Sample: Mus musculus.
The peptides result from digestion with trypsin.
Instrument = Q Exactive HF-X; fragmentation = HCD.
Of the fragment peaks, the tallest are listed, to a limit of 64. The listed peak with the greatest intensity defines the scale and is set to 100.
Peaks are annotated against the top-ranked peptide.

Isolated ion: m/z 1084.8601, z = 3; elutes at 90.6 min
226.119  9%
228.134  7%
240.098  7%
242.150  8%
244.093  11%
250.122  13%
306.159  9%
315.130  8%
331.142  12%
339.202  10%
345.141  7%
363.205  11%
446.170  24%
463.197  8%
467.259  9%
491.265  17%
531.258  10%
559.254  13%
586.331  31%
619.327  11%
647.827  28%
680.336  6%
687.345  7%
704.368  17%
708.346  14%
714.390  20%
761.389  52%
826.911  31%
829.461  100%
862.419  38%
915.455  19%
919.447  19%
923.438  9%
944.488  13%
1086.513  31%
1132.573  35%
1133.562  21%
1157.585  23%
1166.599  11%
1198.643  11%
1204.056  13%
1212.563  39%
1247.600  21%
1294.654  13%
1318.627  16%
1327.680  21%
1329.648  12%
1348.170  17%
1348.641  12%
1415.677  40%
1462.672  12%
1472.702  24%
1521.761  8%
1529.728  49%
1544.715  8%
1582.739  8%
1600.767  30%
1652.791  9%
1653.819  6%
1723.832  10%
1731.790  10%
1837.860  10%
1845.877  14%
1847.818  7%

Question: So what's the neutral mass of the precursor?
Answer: Neutral mass: 3251.558 Da; formula: (m/z − 1.00728) × 3.

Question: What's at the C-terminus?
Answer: K (lysine).

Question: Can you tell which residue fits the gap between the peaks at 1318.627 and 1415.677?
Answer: The spacing comes out at 97.050. That corresponds to proline (P), residue mass 97.053.

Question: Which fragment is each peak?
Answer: 250.122 (y2), 363.205 (y3), 491.265 (y4), 619.327 (y5), 829.461 (y7), 944.488 (y8), 1132.573 (y10), 1247.600 (y11), 1318.627 (y12), 1415.677 (y13), 708.346 (y13^2), 1472.702 (y14), 1529.728 (y15), 1600.767 (y16), 1731.790 (y17), 1845.877 (y18), 923.438 (y18^2), 331.142 (b3), 446.170 (b4), 559.254 (b5), 687.345 (b6), 915.455 (b8), 1157.585 (b10), 1294.654 (b11), 647.827 (b11^2), 704.368 (b12^2), 1521.761 (b13), 761.389 (b13^2), 1652.791 (b14), 826.911 (b14^2), 1723.832 (b15), 862.419 (b15^2), 1837.860 (b17), 919.447 (b17^2), 1212.563 (b23^2), 1582.739 (y16-H2O), 1204.056 (b23-NH3^2), 1544.715 (b29-H2O^2), 531.258 (a5), 226.119 (GPA internal), 228.134 (LN internal), 242.150 (LQ internal), 244.093 (QD internal), 315.130 (AQD internal), 339.202 (PLQ internal), 467.259 (PLQQ internal)

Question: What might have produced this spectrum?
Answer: MAQDLKDIIEHLNMAGGPADTSDPLQQICK, 99%

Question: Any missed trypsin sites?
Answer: Missed sites: 1, after K6.